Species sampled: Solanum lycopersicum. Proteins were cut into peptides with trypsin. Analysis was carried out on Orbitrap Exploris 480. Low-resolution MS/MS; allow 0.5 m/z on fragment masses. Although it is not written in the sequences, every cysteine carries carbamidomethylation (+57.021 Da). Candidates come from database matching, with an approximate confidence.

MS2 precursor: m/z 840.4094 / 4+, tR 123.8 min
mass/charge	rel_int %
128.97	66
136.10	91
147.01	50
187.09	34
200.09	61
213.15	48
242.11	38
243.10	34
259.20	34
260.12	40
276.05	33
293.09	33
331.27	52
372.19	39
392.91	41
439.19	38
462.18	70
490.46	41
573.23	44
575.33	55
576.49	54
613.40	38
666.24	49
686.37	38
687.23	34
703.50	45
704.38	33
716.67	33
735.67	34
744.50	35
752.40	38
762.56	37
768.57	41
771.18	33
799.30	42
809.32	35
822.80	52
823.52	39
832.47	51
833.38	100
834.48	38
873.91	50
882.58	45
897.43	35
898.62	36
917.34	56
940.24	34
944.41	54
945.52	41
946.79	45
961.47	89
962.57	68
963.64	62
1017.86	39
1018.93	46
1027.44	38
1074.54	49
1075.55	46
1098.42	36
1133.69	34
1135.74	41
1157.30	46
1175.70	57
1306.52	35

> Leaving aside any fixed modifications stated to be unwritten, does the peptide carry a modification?
Yes, this peptide has oxidation on M15.

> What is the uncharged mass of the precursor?
Neutral mass = 4 × (m/z − 1.00728) = 3357.608 Da.

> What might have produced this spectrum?
QVLDNLTMEKSDLEM[Oxidation]QYETLQEELMALK (prob. 85%) or QVLDNLTM[Oxidation]EKSDLEMQYETLQEELMALK (prob. 10%)
Same sequence; the site is what is uncertain.

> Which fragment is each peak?
136.10 imm(Y), 147.01 y1, 200.09 a2, 242.11 y2-H2O, 260.12 y2, 331.27 y3, 462.18 y4, 575.33 y5, 704.38 y6, 744.50 b13²⁺, 809.32 b14²⁺, 833.38 y7, 834.48 y7+i, 882.58 b15²⁺, 897.43 b8-H2O, 961.47 y8, 962.57 y8+i, 1074.54 y9, 1175.70 y10

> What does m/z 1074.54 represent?
The peak at m/z 1074.54 is the ion y9, which here means the last 9 residues (LQEELMALK), charge 1+.

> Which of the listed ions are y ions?
y1, y2, y3, y4, y5, y6, y7, y8, y9 and y10.

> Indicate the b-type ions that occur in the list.
b13, b14 and b15.

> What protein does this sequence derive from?
Keratin, type I cytoskeletal 9 (KRT9, P35527, Homo sapiens), residues 262 to 289.